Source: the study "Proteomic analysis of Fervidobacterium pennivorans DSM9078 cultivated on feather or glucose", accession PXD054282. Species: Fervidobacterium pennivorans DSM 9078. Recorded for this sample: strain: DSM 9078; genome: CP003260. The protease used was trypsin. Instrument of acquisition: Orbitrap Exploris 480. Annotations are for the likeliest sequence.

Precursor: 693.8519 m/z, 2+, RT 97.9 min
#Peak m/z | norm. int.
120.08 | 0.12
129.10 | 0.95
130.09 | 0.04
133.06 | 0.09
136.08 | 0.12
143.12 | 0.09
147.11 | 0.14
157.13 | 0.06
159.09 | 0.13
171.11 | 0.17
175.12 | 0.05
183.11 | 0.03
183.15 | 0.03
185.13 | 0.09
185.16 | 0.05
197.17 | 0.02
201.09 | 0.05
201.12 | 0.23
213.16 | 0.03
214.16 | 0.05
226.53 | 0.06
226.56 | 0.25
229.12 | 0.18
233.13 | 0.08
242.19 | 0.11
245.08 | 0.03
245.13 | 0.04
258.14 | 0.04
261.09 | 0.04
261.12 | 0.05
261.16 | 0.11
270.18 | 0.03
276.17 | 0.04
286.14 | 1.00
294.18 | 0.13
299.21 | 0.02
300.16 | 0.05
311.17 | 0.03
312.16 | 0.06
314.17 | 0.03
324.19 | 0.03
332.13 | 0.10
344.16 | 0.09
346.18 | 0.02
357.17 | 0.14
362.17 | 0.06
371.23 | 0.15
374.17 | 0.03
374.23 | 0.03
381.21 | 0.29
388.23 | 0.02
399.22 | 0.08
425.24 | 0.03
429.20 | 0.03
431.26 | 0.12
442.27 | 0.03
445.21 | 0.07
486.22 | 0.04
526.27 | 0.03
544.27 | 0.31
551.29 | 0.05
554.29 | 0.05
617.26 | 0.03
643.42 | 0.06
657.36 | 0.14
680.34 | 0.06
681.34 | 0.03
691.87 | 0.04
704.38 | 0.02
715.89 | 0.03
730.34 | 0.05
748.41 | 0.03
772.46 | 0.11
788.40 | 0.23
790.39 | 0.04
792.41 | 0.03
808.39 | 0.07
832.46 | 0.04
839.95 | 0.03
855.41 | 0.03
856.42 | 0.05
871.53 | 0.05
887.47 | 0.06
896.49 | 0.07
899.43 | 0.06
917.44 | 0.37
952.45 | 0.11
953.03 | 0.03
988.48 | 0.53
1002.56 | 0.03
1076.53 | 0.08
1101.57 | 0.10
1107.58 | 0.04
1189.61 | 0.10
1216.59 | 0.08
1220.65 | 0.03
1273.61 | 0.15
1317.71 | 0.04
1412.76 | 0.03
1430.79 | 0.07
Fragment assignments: immonium F 120.08, y1-H2O 129.10, y1-NH3 130.09, immonium Y 136.08, a2 143.12, y1 147.11, int(LA-CO) 157.13, b2 171.11, int(LA) 185.13, int(AE) 201.09, int(DL-CO) 201.12, int(DL) 229.12, int(MI) 245.13, a3 258.14, int(EM) 261.09, y2-H2O 276.17, b3 286.14, y2 294.18, int(DLA) 300.16, int(LAE) 314.17, int(AEM) 332.13, int(GDLA) 357.17, a4 371.23, int(EMI) 374.17, y3 381.21, b4 399.22, int(DLAE) 429.20, int(LAEM) 445.21, y4-H2O 526.27, y9++ 551.29, y5 657.36, b7 730.34, y6 788.40, y7-H2O 899.43, y7 917.44, y8 988.48, y9 1101.57, y10 1216.59, y11 1273.61
Putative peptide: LGDLAEMIYSFK
Assignment confidence: 99%
Formula: C64H99N13O19S
Precursor error: -0.6 ppm
Backbone bonds with an ion: 10 of 11
Source protein: WxcM-like protein,NAD dependent epimerase/dehydratase family protein (Ferpe_0105, H9U9S4)
Location: 205-216
Protein's organism: Fervidobacterium pennivorans
Measured neutral mass: 1385.689 Da